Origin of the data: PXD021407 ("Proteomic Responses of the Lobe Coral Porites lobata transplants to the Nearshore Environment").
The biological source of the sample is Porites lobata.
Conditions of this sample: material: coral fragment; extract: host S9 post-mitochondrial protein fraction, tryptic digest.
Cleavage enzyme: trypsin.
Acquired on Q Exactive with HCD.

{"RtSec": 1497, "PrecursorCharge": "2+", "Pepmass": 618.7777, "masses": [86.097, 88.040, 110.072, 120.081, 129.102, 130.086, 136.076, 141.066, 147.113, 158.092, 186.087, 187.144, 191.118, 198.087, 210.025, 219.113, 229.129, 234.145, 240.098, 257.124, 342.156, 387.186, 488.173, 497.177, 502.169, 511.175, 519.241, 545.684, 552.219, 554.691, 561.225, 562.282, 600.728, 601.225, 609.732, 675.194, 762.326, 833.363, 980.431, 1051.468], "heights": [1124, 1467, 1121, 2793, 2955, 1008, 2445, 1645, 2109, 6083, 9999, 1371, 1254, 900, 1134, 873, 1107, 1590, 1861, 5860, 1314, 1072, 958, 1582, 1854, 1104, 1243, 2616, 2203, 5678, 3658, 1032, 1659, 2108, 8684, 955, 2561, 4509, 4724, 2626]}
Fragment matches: y1 +K (147.113); y4 +DQE (519.241); y6 +NE (762.326); y7 +A (833.363); y8 +F (980.431); y9 +A (1051.468); b2 +NA (186.087); b3 +A (257.124); y1-H2O (129.102); y1-NH3 (130.086); y3-NH3 (387.186); b3-NH3 (240.098); a2 (158.092); a3 (229.129); int(AF-CO) (191.118); int(AF) (219.113); immonium D (88.040); immonium F (120.081)
Putative peptide: NAAFANEDQEK
How sure: 0.99
Other candidates: none
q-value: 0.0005
Peptide ends: one end was not made by the enzyme